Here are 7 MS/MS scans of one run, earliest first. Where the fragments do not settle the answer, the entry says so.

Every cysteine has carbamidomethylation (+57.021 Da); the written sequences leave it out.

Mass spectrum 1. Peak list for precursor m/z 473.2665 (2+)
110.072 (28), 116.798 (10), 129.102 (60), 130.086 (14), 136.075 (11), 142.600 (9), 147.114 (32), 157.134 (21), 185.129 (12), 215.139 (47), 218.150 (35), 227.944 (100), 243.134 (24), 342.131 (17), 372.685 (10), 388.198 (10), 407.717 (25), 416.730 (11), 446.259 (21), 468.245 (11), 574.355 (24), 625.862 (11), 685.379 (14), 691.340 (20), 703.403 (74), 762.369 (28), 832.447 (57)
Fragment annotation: 147.114: y(1); 218.150: y(2); 446.259: y(4); 574.355: y(5); 703.403: y(6); 832.447: y(7); 416.730: y(7)^2; 243.134: b(2); 129.102: y(1)-H2O; 130.086: y(1)-NH3; 685.379: y(6)-H2O; 407.717: y(7)-H2O^2; 215.139: a(2)
Sequences that fit:
  LEEKVEAK (0.95)
Stretches of unproven order: V5-E6

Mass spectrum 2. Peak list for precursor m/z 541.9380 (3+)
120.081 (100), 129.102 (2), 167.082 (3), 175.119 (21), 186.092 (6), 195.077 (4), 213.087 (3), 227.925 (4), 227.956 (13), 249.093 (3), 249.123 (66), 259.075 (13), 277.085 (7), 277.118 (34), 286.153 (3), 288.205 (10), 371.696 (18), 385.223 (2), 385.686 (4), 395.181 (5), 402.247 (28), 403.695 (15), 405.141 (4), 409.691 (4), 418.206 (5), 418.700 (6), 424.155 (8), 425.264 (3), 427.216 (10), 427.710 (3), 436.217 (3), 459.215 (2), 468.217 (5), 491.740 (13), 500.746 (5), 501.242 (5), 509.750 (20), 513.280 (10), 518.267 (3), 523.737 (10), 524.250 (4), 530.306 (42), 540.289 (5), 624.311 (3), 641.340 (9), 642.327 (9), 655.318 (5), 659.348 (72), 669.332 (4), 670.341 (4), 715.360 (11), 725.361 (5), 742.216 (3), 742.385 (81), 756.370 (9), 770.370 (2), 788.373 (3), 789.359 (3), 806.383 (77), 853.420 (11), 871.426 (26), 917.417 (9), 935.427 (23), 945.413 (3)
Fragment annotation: no assignments
Sequences that fit: unassigned
Part of the spectrum fits: FEM(ox)EQNLR, charge 2, m/z 541.75; its peaks: 175.119: y(1); 277.118: b(2); 288.205: y(2); 402.247: y(3); 424.155: b(3); 530.306: y(4); 659.348: y(5); 806.383: y(6); 935.427: y(7)

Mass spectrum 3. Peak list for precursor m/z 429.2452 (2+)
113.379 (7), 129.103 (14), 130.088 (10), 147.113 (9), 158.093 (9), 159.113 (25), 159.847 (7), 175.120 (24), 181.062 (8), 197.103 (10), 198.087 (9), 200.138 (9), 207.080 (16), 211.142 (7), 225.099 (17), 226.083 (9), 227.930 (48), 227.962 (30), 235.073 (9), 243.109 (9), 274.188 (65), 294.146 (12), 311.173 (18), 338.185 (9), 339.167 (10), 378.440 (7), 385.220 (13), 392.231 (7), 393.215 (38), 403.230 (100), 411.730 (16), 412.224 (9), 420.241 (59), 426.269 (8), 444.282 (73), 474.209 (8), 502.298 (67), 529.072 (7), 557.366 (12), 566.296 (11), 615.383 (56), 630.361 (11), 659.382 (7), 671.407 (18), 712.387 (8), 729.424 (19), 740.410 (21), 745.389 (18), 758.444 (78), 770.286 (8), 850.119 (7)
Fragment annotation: 175.120: y(1); 274.188: y(2); 403.230: y(3); 502.298: y(4); 615.383: y(5); 729.424: y(6); 243.109: b(2); 158.093: y(1)-NH3; 385.220: y(3)-H2O; 225.099: b(2)-H2O; 226.083: b(2)-NH3; 338.185: b(3)-H2O; 339.167: b(3)-NH3; 566.296: b(5)-H2O; 420.241: parent-H2O^2
Sequences that fit:
  QNLVEVR (0.99)
Stretches of unproven order: none

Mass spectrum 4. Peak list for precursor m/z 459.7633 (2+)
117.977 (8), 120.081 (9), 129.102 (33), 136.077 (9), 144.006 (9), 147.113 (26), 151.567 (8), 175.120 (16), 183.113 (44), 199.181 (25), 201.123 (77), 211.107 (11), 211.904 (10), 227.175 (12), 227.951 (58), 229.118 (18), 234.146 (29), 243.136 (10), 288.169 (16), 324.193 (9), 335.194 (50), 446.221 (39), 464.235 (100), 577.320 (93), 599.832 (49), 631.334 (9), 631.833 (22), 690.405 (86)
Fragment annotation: 147.113: y(1); 234.146: y(2); 335.194: y(3); 464.235: y(4); 577.320: y(5); 690.405: y(6); 229.118: b(2); 129.102: y(1)-H2O; 446.221: y(4)-H2O; 211.107: b(2)-H2O; 324.193: b(3)-H2O; 201.123: a(2); 199.181: internal LI-CO; 227.175: internal LI; 243.136: internal IE
Sequences that fit:
  EVLIETSK (0.99)
Stretches of unproven order: E1-V2

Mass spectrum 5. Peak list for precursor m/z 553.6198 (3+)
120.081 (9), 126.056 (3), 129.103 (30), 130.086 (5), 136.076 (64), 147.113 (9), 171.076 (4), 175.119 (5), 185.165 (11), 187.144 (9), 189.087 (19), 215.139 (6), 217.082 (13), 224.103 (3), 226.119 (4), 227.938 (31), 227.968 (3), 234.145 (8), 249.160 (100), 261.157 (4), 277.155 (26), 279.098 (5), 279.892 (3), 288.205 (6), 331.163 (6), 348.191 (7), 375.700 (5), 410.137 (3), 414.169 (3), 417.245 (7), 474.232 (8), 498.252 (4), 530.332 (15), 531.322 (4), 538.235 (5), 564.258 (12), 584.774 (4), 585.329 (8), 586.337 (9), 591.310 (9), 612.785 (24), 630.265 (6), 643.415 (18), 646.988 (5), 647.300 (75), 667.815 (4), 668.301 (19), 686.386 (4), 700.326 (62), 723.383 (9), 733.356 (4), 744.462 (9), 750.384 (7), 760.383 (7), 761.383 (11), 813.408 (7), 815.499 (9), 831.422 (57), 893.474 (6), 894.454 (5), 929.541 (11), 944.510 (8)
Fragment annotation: no assignments
Sequences that fit: unidentified

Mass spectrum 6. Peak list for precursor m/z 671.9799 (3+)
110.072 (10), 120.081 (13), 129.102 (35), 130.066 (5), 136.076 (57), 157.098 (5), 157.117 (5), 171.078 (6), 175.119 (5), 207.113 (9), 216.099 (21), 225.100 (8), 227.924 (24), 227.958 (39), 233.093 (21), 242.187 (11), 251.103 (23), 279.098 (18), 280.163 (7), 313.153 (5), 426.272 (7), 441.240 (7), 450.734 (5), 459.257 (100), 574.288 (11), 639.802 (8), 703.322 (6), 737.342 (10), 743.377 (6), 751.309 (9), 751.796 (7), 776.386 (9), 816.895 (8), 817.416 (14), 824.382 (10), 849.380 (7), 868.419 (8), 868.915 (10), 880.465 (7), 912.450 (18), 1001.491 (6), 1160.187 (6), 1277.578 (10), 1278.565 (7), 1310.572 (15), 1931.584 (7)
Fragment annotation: no assignments
Sequences that fit: not identified

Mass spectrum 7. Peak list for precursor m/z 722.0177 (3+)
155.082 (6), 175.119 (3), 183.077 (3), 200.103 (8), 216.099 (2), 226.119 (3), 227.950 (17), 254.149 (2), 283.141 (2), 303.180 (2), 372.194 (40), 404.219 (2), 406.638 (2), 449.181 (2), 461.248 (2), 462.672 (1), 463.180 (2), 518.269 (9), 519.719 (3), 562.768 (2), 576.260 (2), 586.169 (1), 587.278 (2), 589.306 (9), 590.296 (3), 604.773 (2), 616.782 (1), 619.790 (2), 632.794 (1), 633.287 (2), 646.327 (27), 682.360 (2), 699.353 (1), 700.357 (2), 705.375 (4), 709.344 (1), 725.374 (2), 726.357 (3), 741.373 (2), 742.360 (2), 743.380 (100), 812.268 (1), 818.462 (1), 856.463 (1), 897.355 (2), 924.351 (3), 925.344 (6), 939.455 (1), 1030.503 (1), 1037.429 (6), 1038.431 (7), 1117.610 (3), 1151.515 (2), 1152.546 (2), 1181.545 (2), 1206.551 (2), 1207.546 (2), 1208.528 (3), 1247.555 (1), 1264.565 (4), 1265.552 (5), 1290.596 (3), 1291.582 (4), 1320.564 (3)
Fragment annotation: no assignments
Sequences that fit: unknown

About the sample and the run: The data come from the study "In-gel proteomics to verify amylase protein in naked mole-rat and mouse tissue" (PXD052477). Species in the dataset: Mus musculus and Heterocephalus glaber. Conditions of this sample: extract: in-gel tryptic digest. Digest: trypsin. The fragmentation method was HCD, and the measurements were made on Orbitrap Exploris 480.